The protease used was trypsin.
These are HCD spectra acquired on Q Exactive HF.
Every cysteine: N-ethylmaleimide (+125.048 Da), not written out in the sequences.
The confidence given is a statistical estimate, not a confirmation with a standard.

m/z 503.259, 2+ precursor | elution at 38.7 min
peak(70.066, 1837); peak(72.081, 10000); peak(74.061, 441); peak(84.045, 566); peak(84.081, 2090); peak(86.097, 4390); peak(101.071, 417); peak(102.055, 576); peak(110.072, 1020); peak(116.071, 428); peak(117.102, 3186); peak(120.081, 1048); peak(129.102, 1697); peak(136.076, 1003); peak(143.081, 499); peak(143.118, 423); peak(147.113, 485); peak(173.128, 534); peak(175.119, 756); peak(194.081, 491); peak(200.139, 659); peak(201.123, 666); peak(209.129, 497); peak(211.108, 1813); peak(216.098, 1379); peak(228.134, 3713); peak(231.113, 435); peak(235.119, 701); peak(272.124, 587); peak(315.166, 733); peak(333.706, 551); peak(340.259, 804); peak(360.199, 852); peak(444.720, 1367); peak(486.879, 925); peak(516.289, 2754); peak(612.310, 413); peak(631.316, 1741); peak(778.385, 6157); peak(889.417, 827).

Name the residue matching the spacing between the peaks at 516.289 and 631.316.
That is a gap of 115.027, so it matches aspartate (D) (residue mass 115.027).

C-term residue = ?
Arginine, R.

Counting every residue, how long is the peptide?
Length: 9 residues.

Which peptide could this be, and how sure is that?
* VQFDGVNAR (prob. 0.99)

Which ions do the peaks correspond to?
72.08: imm V
84.05: imm Q-NH3
101.07: imm Q
120.08: imm F
175.12: y1
200.14: a2
211.11: b2-NH3
228.13: b2
272.12: int. DGV
360.20: y3
444.72: y8-H2O++
516.29: y5
631.32: y6
778.39: y7
889.42: y8-NH3

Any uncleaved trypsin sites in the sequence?
Zero missed sites.

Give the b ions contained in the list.
b2.